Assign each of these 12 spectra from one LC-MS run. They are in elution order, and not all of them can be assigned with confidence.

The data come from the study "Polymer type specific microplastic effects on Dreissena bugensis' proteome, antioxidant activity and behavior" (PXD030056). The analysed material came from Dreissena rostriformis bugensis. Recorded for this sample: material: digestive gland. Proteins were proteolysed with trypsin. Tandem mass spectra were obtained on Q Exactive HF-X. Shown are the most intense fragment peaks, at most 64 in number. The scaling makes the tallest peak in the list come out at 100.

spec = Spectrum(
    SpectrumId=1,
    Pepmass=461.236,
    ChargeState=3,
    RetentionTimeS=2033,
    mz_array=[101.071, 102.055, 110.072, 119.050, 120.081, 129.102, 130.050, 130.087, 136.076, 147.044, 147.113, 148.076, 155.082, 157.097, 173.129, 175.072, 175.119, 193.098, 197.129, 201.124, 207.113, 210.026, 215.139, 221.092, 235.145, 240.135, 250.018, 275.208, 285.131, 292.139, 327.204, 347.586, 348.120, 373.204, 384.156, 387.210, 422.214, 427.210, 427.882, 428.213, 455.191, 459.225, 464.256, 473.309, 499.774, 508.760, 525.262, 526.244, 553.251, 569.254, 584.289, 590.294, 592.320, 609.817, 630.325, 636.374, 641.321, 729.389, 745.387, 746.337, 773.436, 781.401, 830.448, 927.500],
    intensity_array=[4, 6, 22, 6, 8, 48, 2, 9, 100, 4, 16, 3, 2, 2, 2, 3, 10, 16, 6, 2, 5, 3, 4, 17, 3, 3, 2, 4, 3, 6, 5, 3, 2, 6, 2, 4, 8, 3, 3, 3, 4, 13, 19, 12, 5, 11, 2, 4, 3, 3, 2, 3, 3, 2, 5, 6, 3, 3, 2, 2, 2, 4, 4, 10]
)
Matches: {"VPGNFHVSTHSAK at M+1": "medium, 70%"}
Ions assigned:
y_1 +K	147.113
y_6	630.325
y_7 +V	729.389
y_12++	641.321
y_12+++	427.882
b_2 +VP	197.129
y_1-H2O	129.102
y_1-NH3	130.087
y_2-NH3	201.124
imm H	110.072
imm F	120.081
y_12+++ isotope	428.213

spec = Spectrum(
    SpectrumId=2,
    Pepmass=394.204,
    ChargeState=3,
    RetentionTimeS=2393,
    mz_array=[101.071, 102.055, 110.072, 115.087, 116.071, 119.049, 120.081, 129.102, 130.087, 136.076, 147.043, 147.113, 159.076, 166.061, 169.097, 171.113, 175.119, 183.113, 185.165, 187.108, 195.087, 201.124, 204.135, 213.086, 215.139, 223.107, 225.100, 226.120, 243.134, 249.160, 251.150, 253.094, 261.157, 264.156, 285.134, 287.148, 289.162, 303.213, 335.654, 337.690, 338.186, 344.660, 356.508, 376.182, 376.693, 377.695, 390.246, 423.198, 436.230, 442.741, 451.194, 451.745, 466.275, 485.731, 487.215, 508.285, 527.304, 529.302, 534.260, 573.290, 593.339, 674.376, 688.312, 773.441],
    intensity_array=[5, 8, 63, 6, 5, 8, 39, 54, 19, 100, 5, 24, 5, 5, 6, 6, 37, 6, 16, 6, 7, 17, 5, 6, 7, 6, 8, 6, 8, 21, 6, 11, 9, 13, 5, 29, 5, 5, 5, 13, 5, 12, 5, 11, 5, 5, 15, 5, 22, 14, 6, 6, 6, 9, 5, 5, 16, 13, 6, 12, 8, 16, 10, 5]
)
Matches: {"LPTDHLQN[Deamidated]GGK": "fairly high, 95%"}
Ions assigned:
y_1 +K	147.113
y_2 +G	204.135
y_3 +G	261.157
y_4 +N[Deamidated]	376.182
y_7++ +HLQ	377.695
y_9++ +TD	485.731
y_10++ +P	534.260
y_10+++	356.508
y_1-H2O	129.102
y_1-NH3	130.087
y_2-NH3	187.108
y_5-NH3	487.215
imm Q	101.071
imm H	110.072

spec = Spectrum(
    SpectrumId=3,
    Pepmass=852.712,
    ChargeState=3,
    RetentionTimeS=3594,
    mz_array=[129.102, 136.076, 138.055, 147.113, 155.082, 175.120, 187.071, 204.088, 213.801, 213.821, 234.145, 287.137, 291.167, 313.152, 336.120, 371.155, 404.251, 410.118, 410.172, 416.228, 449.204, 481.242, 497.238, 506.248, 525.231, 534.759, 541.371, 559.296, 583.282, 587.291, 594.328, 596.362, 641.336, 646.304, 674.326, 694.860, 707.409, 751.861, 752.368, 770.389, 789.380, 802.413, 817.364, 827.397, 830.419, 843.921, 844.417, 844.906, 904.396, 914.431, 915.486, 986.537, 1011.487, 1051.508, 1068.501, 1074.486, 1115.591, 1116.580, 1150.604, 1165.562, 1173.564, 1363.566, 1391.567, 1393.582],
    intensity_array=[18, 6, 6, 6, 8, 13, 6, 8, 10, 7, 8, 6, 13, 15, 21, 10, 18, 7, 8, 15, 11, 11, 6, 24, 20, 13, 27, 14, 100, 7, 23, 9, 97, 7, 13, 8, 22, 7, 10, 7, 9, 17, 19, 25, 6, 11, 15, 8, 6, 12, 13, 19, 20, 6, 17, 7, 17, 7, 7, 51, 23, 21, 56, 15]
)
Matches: {"GNP[Oxidation]GDRGFP[Oxidation]GSMGEPGPSGEPGAP[Oxidation]GAR": "very low, 25%", "GNP[Oxidation]GDRGFPGSM[Oxidation]GEPGPSGEPGAP[Oxidation]GAR": "very low, 15%"}
Ions assigned, assuming the first:
y_1 +R	175.120
y_4 +P[Oxidation]GA	416.228
y_7 +PGA	641.336
y_8 +E	770.389
y_9 +G	827.397
y_10 +S	914.431
y_11 +P	1011.487
y_11++	506.248
y_12 +G	1068.501
y_12++	534.759
y_13 +P	1165.562
y_13++	583.282
b_8	817.364
b_14	1391.567
y_8-H2O	752.368
y_10-NH3++	449.204
y_11-H2O++	497.238
a_14	1363.566
int PG	155.082
int GE	187.071
int AP[Oxidation]GA	313.152
int PSGE	371.155
int PGPSGE	525.231

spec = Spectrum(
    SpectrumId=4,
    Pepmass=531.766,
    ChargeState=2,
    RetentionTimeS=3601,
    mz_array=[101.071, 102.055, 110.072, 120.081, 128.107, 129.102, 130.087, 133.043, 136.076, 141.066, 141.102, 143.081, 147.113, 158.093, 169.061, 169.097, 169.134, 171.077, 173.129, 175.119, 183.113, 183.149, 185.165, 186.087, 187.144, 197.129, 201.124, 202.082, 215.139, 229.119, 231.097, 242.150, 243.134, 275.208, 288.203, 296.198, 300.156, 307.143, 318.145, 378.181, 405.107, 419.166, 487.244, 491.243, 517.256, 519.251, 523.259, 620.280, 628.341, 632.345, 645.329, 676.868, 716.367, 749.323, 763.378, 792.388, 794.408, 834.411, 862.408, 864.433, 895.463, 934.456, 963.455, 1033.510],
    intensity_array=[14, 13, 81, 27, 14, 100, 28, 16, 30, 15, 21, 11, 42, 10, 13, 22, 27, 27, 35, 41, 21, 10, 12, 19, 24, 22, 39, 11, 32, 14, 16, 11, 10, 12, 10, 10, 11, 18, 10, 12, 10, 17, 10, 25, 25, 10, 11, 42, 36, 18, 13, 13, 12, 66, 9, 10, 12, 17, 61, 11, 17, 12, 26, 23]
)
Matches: {"VTLEEMQGR": "high, 99%"}
Ions assigned:
y_1 +R	175.119
y_4 +MQG	491.243
y_5 +E	620.280
y_6 +E	749.323
y_7 +L	862.408
y_8 +T	963.455
b_2 +VT	201.124
y_1-NH3	158.093
b_2-H2O	183.113
b_3-H2O	296.198
a_2	173.129
precursor-NH3++	523.259
imm Q	101.071
imm E	102.055

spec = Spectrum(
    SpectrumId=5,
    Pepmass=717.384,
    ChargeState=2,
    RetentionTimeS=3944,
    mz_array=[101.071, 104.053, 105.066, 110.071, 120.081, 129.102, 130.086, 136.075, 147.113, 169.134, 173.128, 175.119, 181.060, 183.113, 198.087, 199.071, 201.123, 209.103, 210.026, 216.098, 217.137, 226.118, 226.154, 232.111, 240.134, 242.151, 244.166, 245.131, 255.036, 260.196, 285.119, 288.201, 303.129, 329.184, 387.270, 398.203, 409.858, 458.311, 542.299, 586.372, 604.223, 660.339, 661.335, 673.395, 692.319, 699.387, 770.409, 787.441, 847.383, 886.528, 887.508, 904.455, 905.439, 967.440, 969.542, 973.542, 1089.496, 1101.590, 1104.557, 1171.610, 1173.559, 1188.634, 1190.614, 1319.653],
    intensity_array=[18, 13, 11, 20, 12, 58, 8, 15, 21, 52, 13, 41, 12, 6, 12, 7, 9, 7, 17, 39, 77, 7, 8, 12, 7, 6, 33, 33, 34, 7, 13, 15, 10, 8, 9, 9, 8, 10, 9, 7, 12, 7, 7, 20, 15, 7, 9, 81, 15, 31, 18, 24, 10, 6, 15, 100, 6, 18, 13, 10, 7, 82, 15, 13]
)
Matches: {"IMSQSVNSQAVLR at M+1": "high, 99%"}
Ions assigned:
y_1 +R	175.119
y_2 +L	288.201
y_3 +V	387.270
y_4 +A	458.311
y_5 +Q	586.372
y_6 +S	673.395
y_7 +N	787.441
y_9 +SV	973.542
y_10 +Q	1101.590
y_11 +S	1188.634
y_12 +M	1319.653
y_12++	660.339
b_2 +IM	245.131
b_8	847.383
y_7-NH3	770.409
y_10-H2O++	542.299
y_11-NH3	1171.610
a_2	217.137
int SQ-H2O	198.087
int SQ	216.098
int SQS-H2O	285.119
int SQS	303.129
imm Q	101.071
imm M	104.053

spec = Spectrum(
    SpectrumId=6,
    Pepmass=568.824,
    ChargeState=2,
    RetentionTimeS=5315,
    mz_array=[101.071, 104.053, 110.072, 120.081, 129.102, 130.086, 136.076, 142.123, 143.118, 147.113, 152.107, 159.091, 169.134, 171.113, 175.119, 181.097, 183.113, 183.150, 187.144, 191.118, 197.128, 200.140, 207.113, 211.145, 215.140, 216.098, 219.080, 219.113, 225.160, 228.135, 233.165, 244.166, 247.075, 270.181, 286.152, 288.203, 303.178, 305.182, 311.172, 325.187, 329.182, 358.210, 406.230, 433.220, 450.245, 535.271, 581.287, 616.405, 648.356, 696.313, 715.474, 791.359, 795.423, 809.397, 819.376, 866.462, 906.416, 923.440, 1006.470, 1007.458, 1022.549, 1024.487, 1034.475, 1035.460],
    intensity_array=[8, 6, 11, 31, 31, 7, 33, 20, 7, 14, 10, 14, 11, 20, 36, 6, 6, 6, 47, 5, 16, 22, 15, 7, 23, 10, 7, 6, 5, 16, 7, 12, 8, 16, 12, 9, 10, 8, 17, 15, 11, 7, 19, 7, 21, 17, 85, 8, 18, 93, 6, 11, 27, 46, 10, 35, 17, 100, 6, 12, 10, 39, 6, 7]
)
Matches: {"LGVAFIETSAK at M+1": "high, 99%"}
Ions assigned:
y_1 +K	147.113
y_3 +SA	305.182
y_4 +T	406.230
y_5 +E	535.271
y_6 +I	648.356
y_7 +F	795.423
y_8 +A	866.462
y_10 +GV	1022.549
b_2 +LG	171.113
b_3 +V	270.181
y_1-H2O	129.102
y_1-NH3	130.086
y_2-H2O	200.140
a_2	143.118
imm F	120.081

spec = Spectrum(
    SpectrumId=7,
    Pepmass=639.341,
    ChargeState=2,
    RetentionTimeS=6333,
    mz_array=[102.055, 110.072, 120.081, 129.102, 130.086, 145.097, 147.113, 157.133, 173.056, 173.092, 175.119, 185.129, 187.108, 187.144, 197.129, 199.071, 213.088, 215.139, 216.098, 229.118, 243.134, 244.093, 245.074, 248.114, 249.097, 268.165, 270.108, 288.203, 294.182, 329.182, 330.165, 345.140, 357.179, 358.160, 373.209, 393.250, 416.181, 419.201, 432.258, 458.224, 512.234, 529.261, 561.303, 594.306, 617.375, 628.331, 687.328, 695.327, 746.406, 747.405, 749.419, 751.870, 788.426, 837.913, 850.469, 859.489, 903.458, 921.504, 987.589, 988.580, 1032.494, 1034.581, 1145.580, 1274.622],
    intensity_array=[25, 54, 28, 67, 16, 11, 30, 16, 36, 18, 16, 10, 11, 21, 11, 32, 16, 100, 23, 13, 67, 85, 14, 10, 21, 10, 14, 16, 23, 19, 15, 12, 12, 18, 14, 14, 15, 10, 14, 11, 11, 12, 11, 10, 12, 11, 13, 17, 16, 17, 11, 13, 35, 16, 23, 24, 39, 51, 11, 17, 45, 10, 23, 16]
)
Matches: {"N[Deamidated]GAIATNELVFK": "high, 98%"}
Ions assigned:
y_1 +K	147.113
y_2 +F	294.182
y_3 +V	393.250
y_6 +NEL	749.419
y_7 +T	850.469
y_8 +A	921.504
y_9 +I	1034.581
b_2 +N[Deamidated]G	173.056
b_3 +A	244.093
b_4 +I	357.179
b_6 +AT	529.261
y_1-H2O	129.102
y_1-NH3	130.086
b_6-NH3	512.234
a_3	216.098
a_4	329.182
int TNE	345.140
int ATNE	416.181
int TNEL	458.224
imm E	102.055
imm F	120.081

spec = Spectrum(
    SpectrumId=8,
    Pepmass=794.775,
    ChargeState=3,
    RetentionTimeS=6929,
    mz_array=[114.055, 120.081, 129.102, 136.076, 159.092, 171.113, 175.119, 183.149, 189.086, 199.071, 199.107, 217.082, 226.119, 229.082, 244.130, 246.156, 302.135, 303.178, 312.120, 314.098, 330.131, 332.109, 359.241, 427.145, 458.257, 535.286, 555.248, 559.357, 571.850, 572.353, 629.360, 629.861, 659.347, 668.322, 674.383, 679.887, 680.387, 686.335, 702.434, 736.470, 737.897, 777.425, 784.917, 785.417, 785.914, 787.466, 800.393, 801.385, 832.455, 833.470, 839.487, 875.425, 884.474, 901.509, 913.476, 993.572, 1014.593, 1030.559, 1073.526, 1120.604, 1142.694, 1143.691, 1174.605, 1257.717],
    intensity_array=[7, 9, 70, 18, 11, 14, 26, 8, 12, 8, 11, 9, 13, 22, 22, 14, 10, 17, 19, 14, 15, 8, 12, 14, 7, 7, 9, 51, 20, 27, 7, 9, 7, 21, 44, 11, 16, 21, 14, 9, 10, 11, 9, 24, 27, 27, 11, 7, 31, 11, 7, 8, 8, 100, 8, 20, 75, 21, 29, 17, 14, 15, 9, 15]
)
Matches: {"AGEPLKLNLGITGSPTPTVTWTK at M+1": "low, 60%"}
Ions assigned:
y_4	535.286
y_7 +PTV	832.455
y_9 +PT	1030.559
y_11 +GS	1174.605
b_10	993.572
y_1-H2O	129.102
imm W	159.092

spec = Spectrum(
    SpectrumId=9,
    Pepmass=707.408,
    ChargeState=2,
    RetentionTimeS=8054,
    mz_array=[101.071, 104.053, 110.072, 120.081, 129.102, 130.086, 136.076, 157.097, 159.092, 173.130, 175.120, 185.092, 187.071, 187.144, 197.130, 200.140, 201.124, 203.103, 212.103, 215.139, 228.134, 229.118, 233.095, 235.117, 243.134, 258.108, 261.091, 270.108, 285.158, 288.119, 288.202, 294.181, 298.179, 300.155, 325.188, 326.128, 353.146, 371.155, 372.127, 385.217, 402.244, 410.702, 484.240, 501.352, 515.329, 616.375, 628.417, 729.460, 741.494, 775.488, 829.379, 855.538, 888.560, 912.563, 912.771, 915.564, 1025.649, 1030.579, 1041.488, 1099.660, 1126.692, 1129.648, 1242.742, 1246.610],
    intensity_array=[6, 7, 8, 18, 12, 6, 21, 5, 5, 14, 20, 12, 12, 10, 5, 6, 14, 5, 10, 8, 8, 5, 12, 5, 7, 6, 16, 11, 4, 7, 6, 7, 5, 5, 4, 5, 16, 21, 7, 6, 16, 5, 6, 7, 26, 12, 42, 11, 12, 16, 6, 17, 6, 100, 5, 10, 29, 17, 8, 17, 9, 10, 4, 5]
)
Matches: {"ADTTLGNILLNVR[Methyl]": "low, 50%"}
Ions assigned:
y_2 +VR[Methyl]	288.202
y_3 +N	402.244
y_4 +L	515.329
y_5 +L	628.417
y_6 +I	741.494
y_7 +N	855.538
y_8 +G	912.563
y_9 +L	1025.649
y_10 +T	1126.692
b_2 +AD	187.071
b_3 +T	288.119
y_3-NH3	385.217
b_3-H2O	270.108
b_4-H2O	371.155
b_5-H2O	484.240
int TT-H2O	185.092
int TL-CO	187.144
int TL-H2O	197.130
int NI-CO	200.140
int TT	203.103
int TL	215.139
int NI	228.134

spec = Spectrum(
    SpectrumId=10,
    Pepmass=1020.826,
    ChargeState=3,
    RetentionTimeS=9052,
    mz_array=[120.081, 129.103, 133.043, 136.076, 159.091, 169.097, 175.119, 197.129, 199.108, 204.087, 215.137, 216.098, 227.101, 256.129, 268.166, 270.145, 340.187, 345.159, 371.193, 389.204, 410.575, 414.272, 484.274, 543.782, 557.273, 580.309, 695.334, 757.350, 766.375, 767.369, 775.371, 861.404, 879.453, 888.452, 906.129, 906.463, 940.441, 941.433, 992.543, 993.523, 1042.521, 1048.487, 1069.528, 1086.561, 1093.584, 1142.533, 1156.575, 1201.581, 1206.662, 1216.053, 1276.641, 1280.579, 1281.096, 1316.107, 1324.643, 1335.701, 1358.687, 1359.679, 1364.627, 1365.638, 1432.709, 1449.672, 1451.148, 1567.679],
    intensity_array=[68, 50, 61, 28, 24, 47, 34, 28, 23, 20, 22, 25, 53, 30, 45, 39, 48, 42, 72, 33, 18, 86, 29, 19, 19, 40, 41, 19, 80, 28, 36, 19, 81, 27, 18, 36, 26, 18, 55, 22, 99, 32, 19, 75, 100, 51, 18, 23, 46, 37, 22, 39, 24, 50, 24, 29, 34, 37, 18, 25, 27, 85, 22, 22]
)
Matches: {"SSLTIQFVEN[Deamidated]QFVDSYDPTIENTFHK": "low, 60%", "SSLTIQFVENQ[Deamidated]FVDSYDPTIENTFHK": "very low, 15%", "SSLTIQFVENQFVDSYDPTIENTFHK at M+1": "very low, 15%"}
Ions assigned, assuming the first:
y_6	775.371
y_7 +I	888.452
y_9 +PT	1086.561
y_9++	543.782
y_10 +D	1201.581
y_11 +Y	1364.627
y_19++	1142.533
y_20++ +F	1216.053
b_4	389.204
y_1-H2O	129.103
y_6-H2O	757.350
y_9-NH3	1069.528
b_3-H2O	270.145
b_4-H2O	371.193
b_5-H2O	484.274
imm F	120.081
imm Y	136.076
y_11 isotope	1365.638

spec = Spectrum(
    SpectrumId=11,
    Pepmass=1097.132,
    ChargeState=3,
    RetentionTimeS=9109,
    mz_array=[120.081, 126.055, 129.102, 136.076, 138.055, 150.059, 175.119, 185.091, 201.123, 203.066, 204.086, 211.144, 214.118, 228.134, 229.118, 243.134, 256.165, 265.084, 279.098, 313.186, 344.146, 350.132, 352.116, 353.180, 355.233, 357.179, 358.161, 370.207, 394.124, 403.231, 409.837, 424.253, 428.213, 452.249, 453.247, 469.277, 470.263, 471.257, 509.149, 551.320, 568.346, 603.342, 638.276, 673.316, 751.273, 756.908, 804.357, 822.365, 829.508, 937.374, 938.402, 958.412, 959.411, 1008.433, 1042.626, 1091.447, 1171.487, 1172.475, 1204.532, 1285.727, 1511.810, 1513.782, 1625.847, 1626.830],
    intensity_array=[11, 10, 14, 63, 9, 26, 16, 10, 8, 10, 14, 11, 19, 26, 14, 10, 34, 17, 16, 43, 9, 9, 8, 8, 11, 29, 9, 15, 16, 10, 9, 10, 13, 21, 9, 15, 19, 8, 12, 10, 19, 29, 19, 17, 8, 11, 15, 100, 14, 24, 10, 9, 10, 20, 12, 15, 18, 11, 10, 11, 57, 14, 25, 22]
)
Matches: {"VQELFDDEDLYDYDDLEYADPSKGTSDM at M+1": "fairly high, 90%"}
Ions assigned:
y_1 +M	150.059
y_2 +D	265.084
y_3 +S	352.116
y_6 +KGT	638.276
y_8 +PS	822.365
y_10 +AD	1008.433
y_11 +Y	1171.487
b_2 +VQ	228.134
b_3 +E	357.179
b_4 +L	470.263
b_9	1091.447
b_10 +L	1204.532
y_8-H2O	804.357
b_4-H2O	452.249
b_8-H2O	958.412
b_8-NH3	959.411
int PSK	313.186
int DDL	344.146
int YAD	350.132
int EDL	358.161
int PSKG	370.207
int DYD	394.124
int DPSK	428.213
int PSKGT	471.257
int DYDD	509.149
imm F	120.081
imm Y	136.076

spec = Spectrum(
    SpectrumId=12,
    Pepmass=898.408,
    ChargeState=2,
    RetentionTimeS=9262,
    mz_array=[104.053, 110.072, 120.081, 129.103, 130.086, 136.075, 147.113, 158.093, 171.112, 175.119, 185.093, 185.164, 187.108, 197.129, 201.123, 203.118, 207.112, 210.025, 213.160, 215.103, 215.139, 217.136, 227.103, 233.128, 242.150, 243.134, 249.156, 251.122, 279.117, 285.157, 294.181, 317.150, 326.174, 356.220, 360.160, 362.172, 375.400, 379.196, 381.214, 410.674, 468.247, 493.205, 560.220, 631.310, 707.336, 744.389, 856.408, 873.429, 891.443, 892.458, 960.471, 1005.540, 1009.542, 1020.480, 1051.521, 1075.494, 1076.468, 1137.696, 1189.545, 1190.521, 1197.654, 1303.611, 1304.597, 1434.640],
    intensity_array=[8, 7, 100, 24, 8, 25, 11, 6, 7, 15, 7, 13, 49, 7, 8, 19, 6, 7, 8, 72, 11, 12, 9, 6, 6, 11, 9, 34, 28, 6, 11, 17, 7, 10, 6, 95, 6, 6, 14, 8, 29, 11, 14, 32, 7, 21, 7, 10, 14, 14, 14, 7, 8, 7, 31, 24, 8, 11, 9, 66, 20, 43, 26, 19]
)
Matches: not identified